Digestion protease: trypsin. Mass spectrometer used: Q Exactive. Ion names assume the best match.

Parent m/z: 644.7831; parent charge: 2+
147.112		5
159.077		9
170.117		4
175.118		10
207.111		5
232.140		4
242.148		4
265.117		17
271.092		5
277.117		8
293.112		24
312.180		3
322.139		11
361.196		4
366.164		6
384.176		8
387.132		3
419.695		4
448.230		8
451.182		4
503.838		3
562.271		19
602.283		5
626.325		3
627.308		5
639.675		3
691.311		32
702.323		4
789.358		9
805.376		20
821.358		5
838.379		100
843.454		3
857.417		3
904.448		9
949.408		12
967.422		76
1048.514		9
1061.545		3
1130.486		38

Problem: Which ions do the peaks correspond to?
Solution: 159.077: b(2); 175.118: y(1); 265.117: internal YE-CO; 277.117: internal EF; 293.112: internal YE; 322.139: b(3); 361.196: y(2); 419.695: y(6)^2; 448.230: y(3); 451.182: b(4); 562.271: y(4); 691.311: y(5); 821.358: y(6)-NH3; 838.379: y(6); 949.408: y(7)-H2O; 967.422: y(7); 1130.486: y(8)

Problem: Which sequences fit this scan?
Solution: {"SAYEFENSWR": "99%"}